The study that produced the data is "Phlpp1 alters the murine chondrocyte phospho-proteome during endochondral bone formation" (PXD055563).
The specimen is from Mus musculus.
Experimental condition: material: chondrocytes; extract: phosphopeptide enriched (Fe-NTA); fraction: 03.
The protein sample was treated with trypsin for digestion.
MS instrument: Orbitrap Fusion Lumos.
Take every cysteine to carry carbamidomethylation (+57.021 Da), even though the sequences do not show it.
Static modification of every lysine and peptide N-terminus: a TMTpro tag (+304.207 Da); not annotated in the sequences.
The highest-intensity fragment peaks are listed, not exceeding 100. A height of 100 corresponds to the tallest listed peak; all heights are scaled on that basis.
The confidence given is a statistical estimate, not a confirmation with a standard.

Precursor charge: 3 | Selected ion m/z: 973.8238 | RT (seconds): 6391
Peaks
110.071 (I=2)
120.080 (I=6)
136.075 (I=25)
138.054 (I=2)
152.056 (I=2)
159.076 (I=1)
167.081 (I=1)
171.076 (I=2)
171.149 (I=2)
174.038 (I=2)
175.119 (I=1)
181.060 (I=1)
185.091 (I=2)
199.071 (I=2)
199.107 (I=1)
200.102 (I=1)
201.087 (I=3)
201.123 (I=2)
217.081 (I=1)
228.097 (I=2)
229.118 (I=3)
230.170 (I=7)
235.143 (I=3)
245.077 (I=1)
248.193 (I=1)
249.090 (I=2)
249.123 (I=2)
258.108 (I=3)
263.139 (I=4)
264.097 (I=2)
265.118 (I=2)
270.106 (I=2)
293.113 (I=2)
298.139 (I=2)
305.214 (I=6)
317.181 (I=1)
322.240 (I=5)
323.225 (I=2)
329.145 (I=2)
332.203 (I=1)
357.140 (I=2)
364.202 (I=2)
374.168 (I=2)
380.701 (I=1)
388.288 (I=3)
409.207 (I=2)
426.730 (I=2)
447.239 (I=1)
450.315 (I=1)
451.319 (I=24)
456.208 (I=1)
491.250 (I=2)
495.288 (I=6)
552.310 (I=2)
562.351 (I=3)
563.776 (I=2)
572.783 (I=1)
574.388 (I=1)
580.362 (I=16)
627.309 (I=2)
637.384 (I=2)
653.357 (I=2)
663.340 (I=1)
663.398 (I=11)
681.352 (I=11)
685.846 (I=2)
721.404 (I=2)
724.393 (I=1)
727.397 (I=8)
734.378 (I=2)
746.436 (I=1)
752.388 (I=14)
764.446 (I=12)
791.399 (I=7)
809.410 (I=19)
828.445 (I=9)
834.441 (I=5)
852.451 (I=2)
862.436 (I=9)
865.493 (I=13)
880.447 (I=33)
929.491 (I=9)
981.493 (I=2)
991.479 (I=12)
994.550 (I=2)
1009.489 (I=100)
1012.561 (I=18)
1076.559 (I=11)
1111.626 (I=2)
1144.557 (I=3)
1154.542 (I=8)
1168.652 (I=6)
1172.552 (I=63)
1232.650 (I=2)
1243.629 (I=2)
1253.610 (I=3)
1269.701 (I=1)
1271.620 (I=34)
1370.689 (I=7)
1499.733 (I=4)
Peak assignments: y1 451.319; y2 580.362; y3 727.397; y3++ 364.202; y4 828.445; y5 929.491; y6 1076.559; y8 1232.650; b1 495.288; b2 552.310; b3 681.352; b4 752.388; b5 809.410; b6 880.447; b7 1009.489; b8 1172.552; b9 1271.620; b10 1370.689; b11 1499.733; y2-H2O 562.351; y3-CH4SO 663.398; y3-CH4SO++ 332.203; y4-CH4SO 764.446; y5-CH4SO 865.493; y6-CH4SO 1012.561; y7-CH4SO 1111.626; y8-CH4SO 1168.652; y9-CH4SO 1269.701; b3-H2O 663.340; b4-H2O 734.378; b5-H2O 791.399; b6-H2O 862.436; b7-H2O 991.479; b8-H2O 1154.542; b9-H2O 1253.610; a3 653.357; a4 724.393; a6 852.451; a7 981.493; a8 1144.557; a9 1243.629; TG internal 159.076; ES-H2O internal 199.071; AGA internal 200.102; EA internal 201.087; VE-CO internal 201.123; ES internal 217.081; VE internal 229.118; YV-CO internal 235.143; TM(ox) internal 249.090; FT internal 249.123; GEA internal 258.108; YV internal 263.139; EY-CO internal 265.118; EY internal 293.113; EAGA internal 329.145; EYVV internal 491.250; imm. F 120.080; imm. Y 136.075; tag ion 305.214
Best match: W(kyn)GEAGAEYVVESTGVFTTM(ox)EK
Estimated confidence: 90%
Close rivals: none found
PTMs: oxidation to kynurenine on W1 and oxidation on M19
Precursor error: -0.3 ppm
Bond coverage: 18 of 20
Observed mass: 2918.450 Da
Order not shown by the fragments: S12-T13, G14-V15